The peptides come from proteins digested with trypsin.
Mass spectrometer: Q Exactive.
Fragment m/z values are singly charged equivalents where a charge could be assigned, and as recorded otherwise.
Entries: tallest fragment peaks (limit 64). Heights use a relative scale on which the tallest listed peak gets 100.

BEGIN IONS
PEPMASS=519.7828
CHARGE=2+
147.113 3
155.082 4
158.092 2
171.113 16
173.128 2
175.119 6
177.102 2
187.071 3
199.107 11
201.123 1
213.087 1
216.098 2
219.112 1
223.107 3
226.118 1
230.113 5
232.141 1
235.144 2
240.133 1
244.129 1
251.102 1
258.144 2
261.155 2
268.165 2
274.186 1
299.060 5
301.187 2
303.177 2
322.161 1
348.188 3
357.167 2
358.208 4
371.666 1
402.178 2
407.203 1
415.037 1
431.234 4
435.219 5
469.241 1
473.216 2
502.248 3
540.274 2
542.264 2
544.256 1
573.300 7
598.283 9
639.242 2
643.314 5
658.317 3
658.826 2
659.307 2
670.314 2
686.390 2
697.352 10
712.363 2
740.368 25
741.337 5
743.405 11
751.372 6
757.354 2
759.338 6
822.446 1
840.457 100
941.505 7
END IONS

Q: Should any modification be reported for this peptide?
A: The answer is no.

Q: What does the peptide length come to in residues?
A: The peptide has 11 residues.

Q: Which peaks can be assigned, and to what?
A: 147.113 y_1, 301.187 y_3, 358.208 y_4, 573.300 y_6, 743.405 y_8, 840.457 y_9, 941.505 y_10, 199.107 b_2, 469.241 y_5-NH3, 822.446 y_9-H2O, 171.113 a_2, 268.165 a_3, 155.082 int. PG, 173.128 int. LS-CO, 201.123 int. LS, 216.098 int. SQ, 240.133 int. GLS-H2O, 258.144 int. GLS, 540.274 int. PGLSQG

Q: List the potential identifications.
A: PTPGLSQGPGK - 0.99

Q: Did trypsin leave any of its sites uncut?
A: No site was missed.